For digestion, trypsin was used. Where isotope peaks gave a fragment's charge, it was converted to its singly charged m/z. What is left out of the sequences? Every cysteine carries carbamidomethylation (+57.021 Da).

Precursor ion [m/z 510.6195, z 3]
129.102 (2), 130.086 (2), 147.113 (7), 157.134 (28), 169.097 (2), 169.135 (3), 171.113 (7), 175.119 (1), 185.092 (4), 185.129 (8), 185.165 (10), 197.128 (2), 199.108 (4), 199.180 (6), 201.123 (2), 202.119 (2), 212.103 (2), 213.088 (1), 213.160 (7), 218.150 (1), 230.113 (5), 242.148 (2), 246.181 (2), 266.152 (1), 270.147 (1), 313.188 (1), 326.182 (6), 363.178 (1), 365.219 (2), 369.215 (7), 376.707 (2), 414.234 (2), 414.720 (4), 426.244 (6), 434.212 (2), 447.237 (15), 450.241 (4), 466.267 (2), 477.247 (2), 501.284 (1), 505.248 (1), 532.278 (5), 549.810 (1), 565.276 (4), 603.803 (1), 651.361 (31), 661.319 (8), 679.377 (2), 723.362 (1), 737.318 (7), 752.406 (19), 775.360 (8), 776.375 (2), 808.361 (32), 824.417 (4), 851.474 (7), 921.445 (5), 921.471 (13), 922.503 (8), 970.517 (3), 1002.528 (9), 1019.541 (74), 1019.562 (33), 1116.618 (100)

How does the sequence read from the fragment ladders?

Precursor (3+) at m/z 510.6195: neutral mass 1528.837 Da.

y ladder, starting at 19.018 for water plus a proton, read from the C-terminus:
y1 147.113: +128.095 = K
y2 218.150: +71.037 = A
y4 426.244: +208.094 = tentatively A + H, order unknown
y6 651.361: +225.117 = tentatively P + Q, order unknown
y7 752.406: +101.045 = T
y8 851.474: +99.068 = V
y9 922.503: +71.029 = A
y10 1019.562: +97.059 = P
y11 1116.618: +97.056 = P
Gap from the last y ion to MH+: 413.23 = residues left unassigned

b series, reading in from the N-terminus, initial value a proton (1.007):
b2 185.129: +184.122 = tentatively A + L/I, order unknown
b3 313.188: +128.059 = Q
b4 414.234: +101.046 = T
b? 679.377: +265.143 = tentatively H + K, order unknown

So far the sequence reads <gap 184.122>QTPPAVT<gap 225.117><gap 208.094>AK, with masses in place of the unread parts.

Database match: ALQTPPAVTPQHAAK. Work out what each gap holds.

AL weighs 184.121, for the gap of 184.122.
PQ weighs 225.111, for the gap of 225.117.
HA weighs 208.096, for the gap of 208.094.
The whole peptide comes to 1528.836 Da, against 1528.837 measured.

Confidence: 0.99
Peak identities: 147.113 (y1) | 218.150 (y2) | 426.244 (y4) | 651.361 (y6) | 326.182 (y6^2) | 752.406 (y7) | 376.707 (y7^2) | 851.474 (y8) | 922.503 (y9) | 1019.562 (y10) | 1116.618 (y11) | 185.129 (b2) | 313.188 (b3) | 414.234 (b4) | 679.377 (b7) | 129.102 (y1-18) | 130.086 (y1-17) | 201.123 (y2-17) | 1002.528 (y10-17) | 501.284 (y10-18^2) | 549.810 (y11-18^2) | 157.134 (a2) | 169.097 (int(PA)) | 171.113 (int(AV)) | 199.108 (int(TP)) | 202.119 (int(QT-28)) | 212.103 (int(QT-18)) | 230.113 (int(QT)) | 242.148 (int(LQ)) | 266.152 (int(PPA)) | 363.178 (int(PQH)) | 365.219 (int(PPAV)) | 369.215 (int(PAVT)) | 434.212 (int(PQHA)) | 466.267 (int(PPAVT))